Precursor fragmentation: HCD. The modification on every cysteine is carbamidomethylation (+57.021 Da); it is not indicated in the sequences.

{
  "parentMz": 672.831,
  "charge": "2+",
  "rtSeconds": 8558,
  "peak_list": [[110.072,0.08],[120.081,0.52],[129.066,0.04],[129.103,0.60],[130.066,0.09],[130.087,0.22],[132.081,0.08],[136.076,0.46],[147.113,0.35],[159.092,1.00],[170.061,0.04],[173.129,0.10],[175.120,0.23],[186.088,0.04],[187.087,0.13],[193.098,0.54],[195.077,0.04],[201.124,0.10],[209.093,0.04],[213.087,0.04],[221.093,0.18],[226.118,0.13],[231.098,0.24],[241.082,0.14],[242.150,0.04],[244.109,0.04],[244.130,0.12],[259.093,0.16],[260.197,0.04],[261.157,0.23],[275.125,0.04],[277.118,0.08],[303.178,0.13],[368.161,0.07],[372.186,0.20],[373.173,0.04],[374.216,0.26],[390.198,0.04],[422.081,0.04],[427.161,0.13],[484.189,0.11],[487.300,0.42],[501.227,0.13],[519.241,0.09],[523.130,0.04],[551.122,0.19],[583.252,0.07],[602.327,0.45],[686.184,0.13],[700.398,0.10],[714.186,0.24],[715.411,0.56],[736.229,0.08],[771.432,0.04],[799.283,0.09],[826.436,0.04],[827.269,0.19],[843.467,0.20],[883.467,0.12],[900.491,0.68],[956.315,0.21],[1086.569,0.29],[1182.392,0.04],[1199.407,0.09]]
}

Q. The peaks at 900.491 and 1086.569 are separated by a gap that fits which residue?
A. Subtraction gives 186.078, which matches the residue mass of tryptophan (W) (186.079).

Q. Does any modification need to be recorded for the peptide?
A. The answer is no.

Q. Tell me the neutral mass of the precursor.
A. 1343.647 Da. Working: subtract the proton mass 1.00728 from the m/z, then multiply by 2.

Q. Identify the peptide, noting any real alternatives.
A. {"EEWGQLDLAQR": "99%"}

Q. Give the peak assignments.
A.
159.092  immonium W
175.120  y1
186.088  internal GQ
231.098  a2
241.082  b2-H2O
242.150  internal QL
244.109  internal WG
259.093  b2
303.178  y2
374.216  y3
427.161  b3-H2O
484.189  b4-H2O
487.300  y4
602.327  y5
715.411  y6
826.436  y7-NH3
843.467  y7
883.467  y8-NH3
900.491  y8
1086.569  y9

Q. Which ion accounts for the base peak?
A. The peak at m/z 159.092 belongs to immonium W, i.e. the immonium ion of tryptophan.

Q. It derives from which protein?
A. Zinc finger protein 805 (ZNF805, Q5CZA5), residues 25 to 35; it is shared, with other genes numbering 1.